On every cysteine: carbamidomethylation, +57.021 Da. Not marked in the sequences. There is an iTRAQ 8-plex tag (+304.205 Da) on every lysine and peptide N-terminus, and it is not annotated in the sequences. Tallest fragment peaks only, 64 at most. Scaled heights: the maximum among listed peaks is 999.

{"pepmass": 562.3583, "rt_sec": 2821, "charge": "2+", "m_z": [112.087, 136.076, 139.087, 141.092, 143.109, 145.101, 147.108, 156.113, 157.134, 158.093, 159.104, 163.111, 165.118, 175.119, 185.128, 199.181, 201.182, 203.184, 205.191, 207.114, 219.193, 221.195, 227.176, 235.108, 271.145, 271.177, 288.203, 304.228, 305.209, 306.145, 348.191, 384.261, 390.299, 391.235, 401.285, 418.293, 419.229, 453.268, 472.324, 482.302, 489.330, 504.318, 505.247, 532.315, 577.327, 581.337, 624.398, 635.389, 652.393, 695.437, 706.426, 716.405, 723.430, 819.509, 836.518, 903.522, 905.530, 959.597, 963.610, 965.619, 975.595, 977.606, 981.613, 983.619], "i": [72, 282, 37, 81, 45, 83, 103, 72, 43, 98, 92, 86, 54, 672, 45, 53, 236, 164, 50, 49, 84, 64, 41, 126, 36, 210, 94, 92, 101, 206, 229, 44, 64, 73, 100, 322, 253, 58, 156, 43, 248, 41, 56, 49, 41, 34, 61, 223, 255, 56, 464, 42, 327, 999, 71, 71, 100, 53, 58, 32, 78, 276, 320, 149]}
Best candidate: LAYAIIR
How sure: 0.99
Also possible: -
PTMs: only the fixed ones
Formula: C46[13C]7H90N13[15N]O12
Theoretical neutral mass: 1122.7068 Da
Share of listed intensity explained: 55%
Backbone bonds with an ion: 6 of 6
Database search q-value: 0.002
Observed mass: 1122.702 Da
Order taken from the database: none
Matched peaks: Imm-R-NH3 at 112.09 | Imm-Y at 136.08 | internal AI-CO at 157.13 | y1-NH3 at 158.09 | y1 at 175.12 | internal AI at 185.13 | internal II-CO at 199.18 | internal AY-CO at 207.11 | internal II at 227.18 | internal AY at 235.11 | y2-NH3 at 271.18 | y2 at 288.20 | internal AYA at 306.15 | internal YAI at 348.19 | y3-NH3 at 384.26 | a1 at 390.30 | y3 at 401.29 | b1 at 418.29 | internal AYAI at 419.23 | y4 at 472.32 | b2 at 489.33 | a3 at 624.40 | y5 at 635.39 | b3 at 652.39 | a4 at 695.44 | y6 at 706.43 | b4 at 723.43 | b5 at 836.52

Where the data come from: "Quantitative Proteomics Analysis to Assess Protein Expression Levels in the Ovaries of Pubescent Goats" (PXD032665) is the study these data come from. This sample is of Capra hircus origin. Experimental condition: strain: Anhui white goat; material: ovary; itraq mix: prepubertal and pubertal ovaries. The proteins underwent trypsin digestion. MS/MS acquired on Q Exactive HF.